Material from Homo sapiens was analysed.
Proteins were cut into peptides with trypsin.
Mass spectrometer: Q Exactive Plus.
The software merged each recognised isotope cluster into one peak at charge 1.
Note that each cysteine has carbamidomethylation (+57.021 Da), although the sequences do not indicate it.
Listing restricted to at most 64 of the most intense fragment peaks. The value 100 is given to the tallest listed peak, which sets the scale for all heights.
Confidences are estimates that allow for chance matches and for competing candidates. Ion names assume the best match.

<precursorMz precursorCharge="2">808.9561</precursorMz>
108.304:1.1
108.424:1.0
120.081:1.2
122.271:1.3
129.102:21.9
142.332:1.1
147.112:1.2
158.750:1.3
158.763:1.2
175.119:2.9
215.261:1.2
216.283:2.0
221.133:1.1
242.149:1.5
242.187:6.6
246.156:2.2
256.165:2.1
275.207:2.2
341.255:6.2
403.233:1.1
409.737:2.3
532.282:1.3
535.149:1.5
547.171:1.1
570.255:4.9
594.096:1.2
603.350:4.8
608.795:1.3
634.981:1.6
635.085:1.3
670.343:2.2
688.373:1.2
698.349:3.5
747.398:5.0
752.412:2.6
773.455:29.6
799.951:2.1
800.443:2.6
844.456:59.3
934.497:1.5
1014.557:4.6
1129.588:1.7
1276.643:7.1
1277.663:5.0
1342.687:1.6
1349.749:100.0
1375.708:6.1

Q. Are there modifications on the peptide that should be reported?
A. None to report.

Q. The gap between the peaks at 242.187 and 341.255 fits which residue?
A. The residue matching the gap of 99.068 is valine (V), residue mass 99.068.

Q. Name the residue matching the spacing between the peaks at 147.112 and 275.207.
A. The residue mass of lysine (K) is 128.095, which matches the gap of 128.095.

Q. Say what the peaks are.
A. y(1) +K at 147.11 | y(2) +K at 275.21 | y(6) at 747.40 | y(7) +P at 844.46 | y(9) +GI at 1014.56 | y(10) +D at 1129.59 | y(11) +F at 1276.64 | y(12) +V at 1375.71 | y(12)(2+) at 688.37 | y(13)(2+) +K at 752.41 | b(2) +LK at 242.19 | b(3) +V at 341.26 | b(5) +FD at 603.35 | b(7) +GI at 773.46 | b(12) at 1342.69 | y(1)-H2O at 129.10 | p-H2O(2+) at 799.95 | p-NH3(2+) at 800.44 | internal PPPYD at 570.26 | internal PPPYDK at 698.35 | imm. F at 120.08

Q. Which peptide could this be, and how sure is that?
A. LKVFDGIPPPYDKK, firm, 99%

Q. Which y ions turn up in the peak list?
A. y1, y2, y6, y7, y9, y10, y11, y12 and y13.

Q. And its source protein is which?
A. Large ribosomal subunit protein uL13 (RPL13A, P40429), residues 102 to 115; the same sequence is also encoded elsewhere (other genes: 1).